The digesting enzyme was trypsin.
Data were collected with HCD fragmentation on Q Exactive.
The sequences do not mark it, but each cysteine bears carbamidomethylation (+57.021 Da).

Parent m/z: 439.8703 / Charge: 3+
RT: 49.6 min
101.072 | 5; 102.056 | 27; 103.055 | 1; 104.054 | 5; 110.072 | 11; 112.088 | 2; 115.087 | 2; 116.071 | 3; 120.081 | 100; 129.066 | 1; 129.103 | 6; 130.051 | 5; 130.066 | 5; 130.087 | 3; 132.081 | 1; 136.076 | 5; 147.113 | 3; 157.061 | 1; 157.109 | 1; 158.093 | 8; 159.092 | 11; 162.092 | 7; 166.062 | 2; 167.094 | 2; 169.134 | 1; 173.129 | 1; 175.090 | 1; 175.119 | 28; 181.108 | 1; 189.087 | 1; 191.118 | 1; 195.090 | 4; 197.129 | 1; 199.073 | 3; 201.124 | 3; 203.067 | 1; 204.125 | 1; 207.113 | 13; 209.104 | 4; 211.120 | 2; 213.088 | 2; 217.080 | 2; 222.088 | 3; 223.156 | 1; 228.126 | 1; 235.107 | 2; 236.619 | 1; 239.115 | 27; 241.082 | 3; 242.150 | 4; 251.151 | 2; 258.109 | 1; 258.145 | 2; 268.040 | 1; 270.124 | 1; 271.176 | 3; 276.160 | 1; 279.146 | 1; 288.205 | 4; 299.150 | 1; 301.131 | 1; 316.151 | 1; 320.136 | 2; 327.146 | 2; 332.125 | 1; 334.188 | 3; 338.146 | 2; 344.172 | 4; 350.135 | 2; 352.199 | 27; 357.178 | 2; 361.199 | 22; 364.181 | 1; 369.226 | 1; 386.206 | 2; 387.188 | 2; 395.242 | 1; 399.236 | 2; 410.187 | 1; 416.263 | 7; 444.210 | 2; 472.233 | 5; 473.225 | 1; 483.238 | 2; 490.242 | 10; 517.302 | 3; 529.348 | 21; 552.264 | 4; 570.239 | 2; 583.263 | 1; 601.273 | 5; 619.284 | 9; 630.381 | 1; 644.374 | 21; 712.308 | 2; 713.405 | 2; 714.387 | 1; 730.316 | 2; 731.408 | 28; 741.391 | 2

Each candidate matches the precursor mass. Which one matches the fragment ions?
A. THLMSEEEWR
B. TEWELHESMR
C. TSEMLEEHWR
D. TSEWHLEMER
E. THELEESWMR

Option: A; peptide: THLMSEEEWR. Ion types: b and y; matched: 7 for A, 1 for B, 3 for C, 2 for D and 2 for E.

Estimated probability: 99%
Marked peaks: [(175.119, "y1+"), (361.199, "y2+"), (490.242, "y3+"), (619.284, "y4+"), (239.115, "b2+"), (352.199, "b3+"), (483.238, "b4+"), (157.109, "y1-H2O+"), (158.093, "y1-NH3+"), (344.172, "y2-NH3+"), (472.233, "y3-H2O+"), (236.619, "y3-H2O++"), (601.273, "y4-H2O+"), (730.316, "y5-H2O+"), (334.188, "b3-H2O+"), (552.264, "b5-H2O+"), (211.120, "a2+"), (102.056, "imm(E)"), (104.054, "imm(M)"), (110.072, "imm(H)"), (112.088, "imm(R-NH3)"), (159.092, "imm(W)")]